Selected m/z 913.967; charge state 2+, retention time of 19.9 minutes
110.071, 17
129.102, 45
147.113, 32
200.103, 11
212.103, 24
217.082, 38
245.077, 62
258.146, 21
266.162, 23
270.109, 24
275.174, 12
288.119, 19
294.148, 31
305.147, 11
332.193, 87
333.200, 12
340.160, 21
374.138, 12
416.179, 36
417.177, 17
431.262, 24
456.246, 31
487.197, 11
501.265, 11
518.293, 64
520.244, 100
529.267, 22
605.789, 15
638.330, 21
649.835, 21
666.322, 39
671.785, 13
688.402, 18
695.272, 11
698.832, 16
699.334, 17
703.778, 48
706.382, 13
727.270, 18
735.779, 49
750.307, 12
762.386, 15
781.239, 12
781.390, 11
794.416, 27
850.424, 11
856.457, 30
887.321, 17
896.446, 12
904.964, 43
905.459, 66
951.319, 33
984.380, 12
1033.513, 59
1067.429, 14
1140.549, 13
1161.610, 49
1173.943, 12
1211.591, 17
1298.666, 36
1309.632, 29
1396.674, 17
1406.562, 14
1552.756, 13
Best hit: DTAQLHKSEEAVSVGQK
Conf.: 0.99
Elemental formula: C76H127N23O29
Matched intensity: 60%
Backbone bonds with an ion: 14 of 16
Measured neutral mass: 1825.919 Da
Order not shown by the fragments: S8-E10
Explained peaks: 110.07 immonium H, 129.10 y1-H2O, 147.11 y1, 200.10 int. AQ, 217.08 b2, 258.15 y2-NH3, 266.16 int. HK, 270.11 b3-H2O, 275.17 y2, 288.12 b3, 332.19 y3, 416.18 b4, 431.26 y4, 501.27 y5-NH3, 518.29 y5, 529.27 b5, 605.79 b11²⁺, 638.33 a6, 649.84 y12²⁺, 666.32 b6, 688.40 y7, 698.83 b13²⁺, 699.33 b13²⁺ M+1, 706.38 y13²⁺, 794.42 b7, 856.46 y16²⁺, 904.96 p-H2O²⁺, 905.46 p-NH3²⁺, 1033.51 y10, 1161.61 y11, 1298.67 y12, 1309.63 b12, 1396.67 b13, 1552.76 b15

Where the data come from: Conditions of this sample: run type: standard. For these spectra the fragmentation method was HCD. Origin: chemical peptide synthesis.